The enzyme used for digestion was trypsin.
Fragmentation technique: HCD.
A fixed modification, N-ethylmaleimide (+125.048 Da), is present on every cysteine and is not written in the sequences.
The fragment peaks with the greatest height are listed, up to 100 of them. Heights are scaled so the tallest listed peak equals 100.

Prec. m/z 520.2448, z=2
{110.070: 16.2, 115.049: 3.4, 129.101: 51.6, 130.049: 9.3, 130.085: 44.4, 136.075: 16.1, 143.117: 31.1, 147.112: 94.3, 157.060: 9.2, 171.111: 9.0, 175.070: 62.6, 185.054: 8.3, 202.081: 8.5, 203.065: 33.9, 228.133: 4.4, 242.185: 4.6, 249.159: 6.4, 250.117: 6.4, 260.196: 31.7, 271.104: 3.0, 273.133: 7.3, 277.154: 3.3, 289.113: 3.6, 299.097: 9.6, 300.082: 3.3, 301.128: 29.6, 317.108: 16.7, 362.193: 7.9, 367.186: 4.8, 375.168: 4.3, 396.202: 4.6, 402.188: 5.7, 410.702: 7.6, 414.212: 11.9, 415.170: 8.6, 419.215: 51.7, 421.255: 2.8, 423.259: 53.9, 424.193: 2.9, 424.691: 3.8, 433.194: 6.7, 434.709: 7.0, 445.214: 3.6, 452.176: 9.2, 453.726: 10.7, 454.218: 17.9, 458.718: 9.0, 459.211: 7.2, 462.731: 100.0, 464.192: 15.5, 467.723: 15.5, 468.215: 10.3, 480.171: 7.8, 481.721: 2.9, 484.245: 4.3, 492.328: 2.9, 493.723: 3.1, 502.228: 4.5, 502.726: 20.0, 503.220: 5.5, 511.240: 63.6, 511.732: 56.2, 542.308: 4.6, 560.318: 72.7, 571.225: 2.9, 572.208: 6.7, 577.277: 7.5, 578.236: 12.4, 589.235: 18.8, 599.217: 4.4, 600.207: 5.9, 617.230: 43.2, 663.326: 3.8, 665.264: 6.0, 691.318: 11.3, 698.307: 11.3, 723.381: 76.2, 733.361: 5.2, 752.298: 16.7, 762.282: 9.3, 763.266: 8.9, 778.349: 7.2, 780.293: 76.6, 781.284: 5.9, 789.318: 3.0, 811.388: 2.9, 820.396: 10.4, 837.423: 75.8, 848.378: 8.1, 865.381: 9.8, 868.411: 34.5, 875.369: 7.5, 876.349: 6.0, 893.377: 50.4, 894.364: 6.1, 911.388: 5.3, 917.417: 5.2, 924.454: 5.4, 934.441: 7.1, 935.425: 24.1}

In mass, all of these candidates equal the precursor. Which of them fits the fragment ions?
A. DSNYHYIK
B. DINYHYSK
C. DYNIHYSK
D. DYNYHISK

Answer: A
Matched b and y ions: 16 for A, 5 for B, 4 for C and 4 for D.

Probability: 99%
Explained peaks: 147.112 -> y1 | 260.196 -> y2 | 423.259 -> y3 | 560.318 -> y4 | 723.381 -> y5 | 362.193 -> y5²⁺ | 837.423 -> y6 | 419.215 -> y6²⁺ | 924.454 -> y7 | 462.731 -> y7²⁺ | 203.065 -> b2 | 317.108 -> b3 | 480.171 -> b4 | 617.230 -> b5 | 780.293 -> b6 | 893.377 -> b7 | 129.101 -> y1-H2O | 130.085 -> y1-NH3 | 242.185 -> y2-H2O | 542.308 -> y4-H2O | 820.396 -> y6-NH3 | 410.702 -> y6-NH3²⁺ | 453.726 -> y7-H2O²⁺ | 454.218 -> y7-NH3²⁺ | 185.054 -> b2-H2O | 299.097 -> b3-H2O | 300.082 -> b3-NH3 | 599.217 -> b5-H2O | 600.207 -> b5-NH3 | 762.282 -> b6-H2O | 763.266 -> b6-NH3 | 875.369 -> b7-H2O | 876.349 -> b7-NH3 | 175.070 -> a2 | 289.113 -> a3 | 452.176 -> a4 | 589.235 -> a5 | 752.298 -> a6 | 865.381 -> a7 | 511.240 -> p-H2O²⁺ | 511.732 -> p-NH3²⁺ | 202.081 -> int(SN) | 249.159 -> int(YI-CO) | 273.133 -> int(YH-CO) | 277.154 -> int(YI) | 301.128 -> int(YH) | 414.212 -> int(HYI) | 415.170 -> int(NYH) | 464.192 -> int(YHY) | 577.277 -> int(YHYI) | 578.236 -> int(NYHY) | 110.070 -> Imm-H | 136.075 -> Imm-Y